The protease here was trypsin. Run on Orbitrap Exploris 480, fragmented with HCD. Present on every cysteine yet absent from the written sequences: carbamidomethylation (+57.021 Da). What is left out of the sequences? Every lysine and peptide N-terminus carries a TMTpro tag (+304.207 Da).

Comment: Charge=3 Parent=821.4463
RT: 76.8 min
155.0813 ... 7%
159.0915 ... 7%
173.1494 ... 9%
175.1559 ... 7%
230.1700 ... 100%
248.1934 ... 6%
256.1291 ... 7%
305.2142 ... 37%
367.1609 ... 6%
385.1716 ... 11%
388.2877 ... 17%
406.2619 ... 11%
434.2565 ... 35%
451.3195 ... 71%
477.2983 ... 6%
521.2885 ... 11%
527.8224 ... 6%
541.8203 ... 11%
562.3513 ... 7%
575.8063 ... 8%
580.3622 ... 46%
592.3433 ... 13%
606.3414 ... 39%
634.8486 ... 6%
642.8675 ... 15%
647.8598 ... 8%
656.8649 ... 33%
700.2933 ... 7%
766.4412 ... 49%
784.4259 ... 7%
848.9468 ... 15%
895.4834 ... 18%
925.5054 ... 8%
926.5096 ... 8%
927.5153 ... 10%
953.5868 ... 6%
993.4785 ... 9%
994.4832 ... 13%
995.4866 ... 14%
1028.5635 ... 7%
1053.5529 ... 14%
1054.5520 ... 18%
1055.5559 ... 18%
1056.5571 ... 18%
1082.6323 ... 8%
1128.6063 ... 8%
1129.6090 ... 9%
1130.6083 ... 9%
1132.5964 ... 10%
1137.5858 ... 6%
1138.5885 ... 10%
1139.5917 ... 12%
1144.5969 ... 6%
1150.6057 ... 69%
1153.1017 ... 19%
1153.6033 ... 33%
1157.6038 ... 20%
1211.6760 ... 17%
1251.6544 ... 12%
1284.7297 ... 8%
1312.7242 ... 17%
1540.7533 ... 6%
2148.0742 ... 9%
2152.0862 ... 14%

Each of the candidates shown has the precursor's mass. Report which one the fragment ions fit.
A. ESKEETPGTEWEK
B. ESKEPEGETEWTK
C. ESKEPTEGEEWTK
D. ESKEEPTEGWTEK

Answer: A
For the b and y ions, the match counts are 20 for A, 7 for B, 8 for C and 12 for D.

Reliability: very strong, 99%
Explained peaks: 155.08 [internal-PG], 159.09 [imm. W], 256.13 [internal-TPG], 305.21 [whole tag], 385.17 [internal-ETPG], 406.26 [a1], 434.26 [b1], 451.32 [y1], 477.30 [b3++], 521.29 [b2], 541.82 [b4++], 562.35 [y2-H2O], 575.81 [y7++], 580.36 [y2], 606.34 [b5++], 647.86 [b6-H2O++], 656.86 [b6++], 700.29 [internal-PGTEWE], 766.44 [y3], 784.43 [b9++], 848.95 [b10++], 895.48 [y4], 953.59 [b3], 1053.55 [y6], 1054.55 [y6 isotope], 1055.56 [y6 2nd isotope], 1056.56 [y6 3rd isotope], 1082.63 [b4], 1132.60 [y7-H2O], 1150.61 [y7], 1211.68 [b5], 1251.65 [y8], 1284.73 [a6], 1312.72 [b6]